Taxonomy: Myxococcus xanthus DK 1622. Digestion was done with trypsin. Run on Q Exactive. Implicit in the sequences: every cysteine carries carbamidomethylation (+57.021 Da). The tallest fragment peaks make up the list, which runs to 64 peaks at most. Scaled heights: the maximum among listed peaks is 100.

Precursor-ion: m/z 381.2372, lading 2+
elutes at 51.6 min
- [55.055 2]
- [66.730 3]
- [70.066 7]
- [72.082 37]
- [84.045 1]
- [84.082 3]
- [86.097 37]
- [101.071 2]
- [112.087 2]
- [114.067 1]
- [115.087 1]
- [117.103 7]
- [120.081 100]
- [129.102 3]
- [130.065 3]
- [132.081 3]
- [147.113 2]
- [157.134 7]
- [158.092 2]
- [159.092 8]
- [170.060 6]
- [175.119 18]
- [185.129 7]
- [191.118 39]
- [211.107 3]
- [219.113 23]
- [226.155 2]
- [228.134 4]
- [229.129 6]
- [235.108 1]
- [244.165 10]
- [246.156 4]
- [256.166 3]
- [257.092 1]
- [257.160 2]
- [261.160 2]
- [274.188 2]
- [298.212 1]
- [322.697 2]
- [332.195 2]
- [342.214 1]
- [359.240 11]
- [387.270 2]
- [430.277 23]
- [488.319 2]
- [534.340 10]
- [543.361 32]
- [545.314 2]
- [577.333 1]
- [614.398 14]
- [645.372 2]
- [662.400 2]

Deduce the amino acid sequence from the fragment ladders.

The precursor sits at m/z 381.2372 with charge 2+, so the neutral mass is 760.460 Da.

y-ion series, C-terminus onward, starting at 19.018 (water plus a proton):
y1 175.119: +156.101 = R
y2 246.156: +71.037 = A
y3 359.240: +113.084 = L/I
y4 430.277: +71.037 = A
y5 543.361: +113.084 = L/I
y6 614.398: +71.037 = A
Delta mass, final y ion to intact peptide (MH+): 147.07 = F

With a proton (1.007) as the starting point, the b ladder from the N-terminus reads:
b2 219.113: +218.106 = a gap that may be A + F (this step gives no order)
b3 332.195: +113.082 = L/I

This spectrum was matched to FALAIAR, which has a computed mass of 760.460 Da. The ladders do not distinguish L from I.

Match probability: 99%
Peak labels:
imm L/I 86.097
imm R-NH3 112.087
imm F 120.081
internal AL-CO 157.134
y1-NH3 158.092
y1 175.119
internal AL 185.129
a2 191.118
b2 219.113
y2-NH3 229.129
y2 246.156
internal ALA 256.166
internal LAI 298.212
b3 332.195
y3-NH3 342.214
y3 359.240
y4 430.277
y5 543.361
y6 614.398